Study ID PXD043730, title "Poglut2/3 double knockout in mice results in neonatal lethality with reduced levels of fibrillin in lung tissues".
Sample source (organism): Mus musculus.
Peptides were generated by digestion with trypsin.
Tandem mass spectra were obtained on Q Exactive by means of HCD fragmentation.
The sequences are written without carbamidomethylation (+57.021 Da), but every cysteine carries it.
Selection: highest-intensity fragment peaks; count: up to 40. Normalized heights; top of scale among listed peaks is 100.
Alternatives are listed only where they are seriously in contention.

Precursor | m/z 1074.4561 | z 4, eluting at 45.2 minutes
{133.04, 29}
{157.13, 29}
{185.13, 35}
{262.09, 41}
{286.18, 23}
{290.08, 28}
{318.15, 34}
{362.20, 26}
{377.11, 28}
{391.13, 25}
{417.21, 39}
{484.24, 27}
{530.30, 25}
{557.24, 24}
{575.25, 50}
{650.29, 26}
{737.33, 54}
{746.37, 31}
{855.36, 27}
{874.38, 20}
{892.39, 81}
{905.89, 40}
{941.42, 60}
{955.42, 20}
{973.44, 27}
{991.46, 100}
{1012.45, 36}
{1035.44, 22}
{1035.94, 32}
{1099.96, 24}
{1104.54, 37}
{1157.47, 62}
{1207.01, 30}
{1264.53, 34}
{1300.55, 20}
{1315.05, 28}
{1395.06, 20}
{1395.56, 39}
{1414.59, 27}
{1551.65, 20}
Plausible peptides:
1. ALTCEPGYVLTDGECTDVDECVTGTHNCQAGFSCQNTK	99%
Modifications: only the fixed ones | Formula: C173H268N50O68S5 | Precursor error: +7.0 ppm | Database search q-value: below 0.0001 | Protein: Fibulin-2 (Fbln2, P37889) | Location: 785-822 | Measured neutral mass: 4293.795 Da
Assignments:
133.04  imm. C(cam)
157.13  a2+
185.13  b2+
262.09  internal TC
286.18  b3+
290.08  internal CE
318.15  internal PGY
362.20  y3+
377.11  internal CTD
391.13  internal TCE
417.21  internal PGYV
530.30  internal PGYVL
557.24  b5-H2O+
575.25  b5+
650.29  y5+
737.33  y6+
855.36  y15++
874.38  b8-H2O+
892.39  b8+
905.89  y16++
941.42  y8+
955.42  y17++
973.44  b9-H2O+
991.46  b9+
1012.45  y9+
1035.44  y18++
1035.94  y18++ 13C
1099.96  y19++
1104.54  b10+
1157.47  y20++
1207.01  y21++
1264.53  y22++
1300.55  y11+
1315.05  y23++
1395.06  y24++
1395.56  y24++ 13C
1414.59  y12+
1551.65  y13+